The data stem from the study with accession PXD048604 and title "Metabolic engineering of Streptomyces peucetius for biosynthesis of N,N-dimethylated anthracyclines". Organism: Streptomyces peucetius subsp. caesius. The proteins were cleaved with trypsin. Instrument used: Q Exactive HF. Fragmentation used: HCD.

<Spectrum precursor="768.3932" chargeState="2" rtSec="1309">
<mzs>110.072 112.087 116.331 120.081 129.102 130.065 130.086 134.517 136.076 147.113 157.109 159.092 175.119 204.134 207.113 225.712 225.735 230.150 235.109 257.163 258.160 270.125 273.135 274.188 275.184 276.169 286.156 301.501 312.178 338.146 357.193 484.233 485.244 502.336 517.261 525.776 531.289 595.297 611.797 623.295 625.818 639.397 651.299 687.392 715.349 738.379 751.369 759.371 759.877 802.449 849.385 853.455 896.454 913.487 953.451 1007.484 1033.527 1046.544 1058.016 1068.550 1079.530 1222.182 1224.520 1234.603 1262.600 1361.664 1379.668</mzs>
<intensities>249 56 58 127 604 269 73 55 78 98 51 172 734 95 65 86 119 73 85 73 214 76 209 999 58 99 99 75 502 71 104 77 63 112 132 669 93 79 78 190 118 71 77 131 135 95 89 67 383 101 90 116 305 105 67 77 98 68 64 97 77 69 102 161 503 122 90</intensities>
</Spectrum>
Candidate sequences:
1. WVAEHPERQEVR: firm
PTMs: none
Formula: C67H102N22O20
Cleavages seen: 8 of 11
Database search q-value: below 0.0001
Order not fixed by the main ion series: W1-V2, P6-E7, Q9-E10
Fragment ions: 274.188 y2; 175.119 y1; 525.776 y8^2+; 1262.600 b10; 759.877 parent-NH3^2+; 896.454 y7-NH3; 110.072 imm(H); 258.160 a2; 623.295 b5; 159.092 imm(W); 1234.603 a10; 517.261 y8-NH3^2+; 687.392 y5; 1361.664 b11; 625.818 y10^2+; 913.487 y7; 357.193 b3; 286.156 b2; 1033.527 y8-NH3; 531.289 y4; 849.385 b7; 595.297 a5; 257.163 y2-NH3; 338.146 int AEH; 112.087 imm(R-NH3); 157.109 y1-H2O